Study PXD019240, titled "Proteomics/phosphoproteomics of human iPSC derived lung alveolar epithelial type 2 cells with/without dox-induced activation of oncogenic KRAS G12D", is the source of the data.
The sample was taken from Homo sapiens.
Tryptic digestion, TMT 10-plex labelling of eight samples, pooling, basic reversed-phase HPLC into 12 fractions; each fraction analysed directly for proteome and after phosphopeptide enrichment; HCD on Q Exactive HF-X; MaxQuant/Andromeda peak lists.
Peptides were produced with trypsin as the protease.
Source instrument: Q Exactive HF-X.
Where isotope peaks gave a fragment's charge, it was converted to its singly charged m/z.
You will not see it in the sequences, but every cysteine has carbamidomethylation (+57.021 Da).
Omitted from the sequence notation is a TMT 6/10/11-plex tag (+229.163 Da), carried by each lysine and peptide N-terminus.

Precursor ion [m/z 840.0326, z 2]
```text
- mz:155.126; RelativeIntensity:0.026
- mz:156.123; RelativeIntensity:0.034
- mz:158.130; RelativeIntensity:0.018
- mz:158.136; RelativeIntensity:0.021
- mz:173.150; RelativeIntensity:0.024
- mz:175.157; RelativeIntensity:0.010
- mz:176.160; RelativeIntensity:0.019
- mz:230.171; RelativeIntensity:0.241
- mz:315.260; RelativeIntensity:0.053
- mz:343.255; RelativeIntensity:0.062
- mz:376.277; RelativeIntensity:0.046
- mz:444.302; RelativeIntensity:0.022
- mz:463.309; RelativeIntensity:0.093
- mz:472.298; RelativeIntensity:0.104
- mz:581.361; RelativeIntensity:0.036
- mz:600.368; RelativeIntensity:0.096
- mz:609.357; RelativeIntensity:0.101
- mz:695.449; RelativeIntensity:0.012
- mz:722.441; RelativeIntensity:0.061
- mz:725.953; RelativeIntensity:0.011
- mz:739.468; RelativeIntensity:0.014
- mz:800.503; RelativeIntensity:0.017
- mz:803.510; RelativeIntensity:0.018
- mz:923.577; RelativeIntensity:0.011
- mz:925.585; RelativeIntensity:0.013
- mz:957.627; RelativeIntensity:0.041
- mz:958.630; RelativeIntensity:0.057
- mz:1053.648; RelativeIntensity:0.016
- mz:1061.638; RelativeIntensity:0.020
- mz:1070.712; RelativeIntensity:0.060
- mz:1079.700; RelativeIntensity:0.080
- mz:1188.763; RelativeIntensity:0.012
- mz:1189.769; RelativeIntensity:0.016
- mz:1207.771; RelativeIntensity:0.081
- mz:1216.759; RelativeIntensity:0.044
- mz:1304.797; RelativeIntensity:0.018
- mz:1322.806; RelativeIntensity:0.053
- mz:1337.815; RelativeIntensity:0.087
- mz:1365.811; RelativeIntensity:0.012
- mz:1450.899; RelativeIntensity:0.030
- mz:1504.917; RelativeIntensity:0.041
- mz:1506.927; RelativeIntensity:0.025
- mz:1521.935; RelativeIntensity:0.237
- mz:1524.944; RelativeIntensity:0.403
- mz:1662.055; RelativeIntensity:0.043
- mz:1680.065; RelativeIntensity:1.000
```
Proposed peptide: IEHIKHSK - almost certain
PTMs: only the fixed ones; Chemical formula: C68[13C]12H134N17[15N]3O18; Theoretical neutral mass: 1678.0499 Da; Error: +0.5 ppm; Explained intensity: 35%; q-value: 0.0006; Protein: Large ribosomal subunit protein eL21 (RPL21, P46778); Protein's organism: Homo sapiens; Neutral mass: 1678.051 Da; Residues the ladder does not order: none
Fragment assignments: 230.171 -> tag ion; 472.298 -> b2; 609.357 -> b3; 600.368 -> y3; 463.309 -> y2; 1207.771 -> y6; 1079.700 -> b5; 343.255 -> b1; 722.441 -> b4; 1070.712 -> y5; 315.260 -> a1; 376.277 -> y1; 1216.759 -> b6; 957.627 -> y4; 581.361 -> a3; 444.302 -> a2; 1189.769 -> y6-H2O; 1188.763 -> a6